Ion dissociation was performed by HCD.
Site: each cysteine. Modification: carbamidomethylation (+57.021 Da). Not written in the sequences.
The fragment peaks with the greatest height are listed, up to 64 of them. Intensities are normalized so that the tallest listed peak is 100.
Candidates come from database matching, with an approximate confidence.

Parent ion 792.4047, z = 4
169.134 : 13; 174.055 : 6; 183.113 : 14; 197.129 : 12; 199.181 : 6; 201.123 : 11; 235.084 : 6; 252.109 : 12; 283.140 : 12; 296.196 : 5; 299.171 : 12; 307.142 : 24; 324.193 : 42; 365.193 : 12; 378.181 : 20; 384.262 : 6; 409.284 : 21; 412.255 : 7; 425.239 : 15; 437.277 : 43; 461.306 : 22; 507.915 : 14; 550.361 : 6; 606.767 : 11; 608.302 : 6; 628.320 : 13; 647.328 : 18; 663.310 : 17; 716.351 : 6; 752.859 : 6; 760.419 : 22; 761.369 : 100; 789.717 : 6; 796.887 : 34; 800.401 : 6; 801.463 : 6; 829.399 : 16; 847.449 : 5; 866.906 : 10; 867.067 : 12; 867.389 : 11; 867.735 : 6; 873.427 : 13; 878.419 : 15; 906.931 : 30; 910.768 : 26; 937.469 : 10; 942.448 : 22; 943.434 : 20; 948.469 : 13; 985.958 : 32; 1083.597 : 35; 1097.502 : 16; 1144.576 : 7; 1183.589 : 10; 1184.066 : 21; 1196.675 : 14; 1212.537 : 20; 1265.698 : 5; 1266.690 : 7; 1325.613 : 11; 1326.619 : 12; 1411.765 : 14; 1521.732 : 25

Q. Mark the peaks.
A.
307.142 → y2
378.181 → y3
628.320 → y5
800.401 → y7
937.469 → y8
1097.502 → y9
1212.537 → y10
606.767 → y10++
1325.613 → y11
663.310 → y11++
1521.732 → y13
761.369 → y13++
507.915 → y13+++
796.887 → y14++
878.419 → y15++
906.931 → y16++
942.448 → y17++
985.958 → y18++
1183.589 → y22++
910.768 → y25+++
948.469 → y26+++
324.193 → b3
437.277 → b4
550.361 → b5
801.463 → b7
1083.597 → b10
1196.675 → b11
1411.765 → b14
752.859 → y13-NH3++
1265.698 → b12-H2O
1266.690 → b12-NH3
183.113 → a2
296.196 → a3
409.284 → a4
169.134 → PV-CO internal
197.129 → PV internal
201.123 → IS internal
252.109 → NH internal
283.140 → PGQ internal
299.171 → GQI internal
365.193 → LNH internal
425.239 → PVLD internal
1326.619 → y11 isotope

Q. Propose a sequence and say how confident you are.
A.
1. (-17.03)-QVIILNHPGQISAGYAPVLDCHTAHIACK: 99%

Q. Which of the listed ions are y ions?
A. y2, y3, y5, y7, y8, y9, y10, y11, y13, y14, y15, y16, y17, y18, y22, y25 and y26.

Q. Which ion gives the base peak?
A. The signal at m/z 761.369 is annotated y13++: the last 13 residues (PVLDCHTAHIACK), charge 2+.